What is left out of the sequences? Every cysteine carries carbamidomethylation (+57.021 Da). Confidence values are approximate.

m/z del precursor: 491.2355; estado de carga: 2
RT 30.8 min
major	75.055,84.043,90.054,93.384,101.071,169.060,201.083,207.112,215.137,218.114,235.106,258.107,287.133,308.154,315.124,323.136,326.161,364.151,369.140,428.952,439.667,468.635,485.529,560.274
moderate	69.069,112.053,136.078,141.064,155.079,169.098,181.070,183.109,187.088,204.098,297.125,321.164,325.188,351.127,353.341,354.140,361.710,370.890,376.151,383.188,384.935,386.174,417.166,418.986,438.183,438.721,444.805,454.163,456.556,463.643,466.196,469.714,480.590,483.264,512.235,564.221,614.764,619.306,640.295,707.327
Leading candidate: AYETIEGQA
Match probability: 0.90
Alternative assignments: nothing close
Backbone bonds with an ion: 5 of 8 | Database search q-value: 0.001 | From protein: HEAT repeat domain-containing protein (HFX_1018, I3R3C6) | Protein positions: 261-269 | Organism: Haloferax mediterranei | Measured neutral mass: 980.456 Da | Specificity: one end was not made by the enzyme
Fragment assignments: y1+ 90.054; imm Q 101.071; imm Y 136.078; a2+ 207.112; y2+ 218.114; b2+ 235.106; y3-NH3+ 258.107; b3+ 364.151; b5-H2O+ 560.274; b6+ 707.327

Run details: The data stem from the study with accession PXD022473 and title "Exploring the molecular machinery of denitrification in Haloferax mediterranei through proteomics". In terms of species, the sample is from Haloferax mediterranei ATCC 33500. Recorded for this sample: strain: R-4 (ATCC 33500); material: membrane fraction (detergent micelles); genotype: wild type; treatment: anaerobic with 50 mM nitrate (denitrifying); time: 6 days anaerobic incubation; medium: 20% salt water with 0.5% yeast extract; extract: Triton X-100 solubilised membrane proteins; method: reversed-phase peptide LC, positive ESI QTOF, Auto MS/MS. The digesting enzyme was trypsin. The spectra were recorded with CID fragmentation.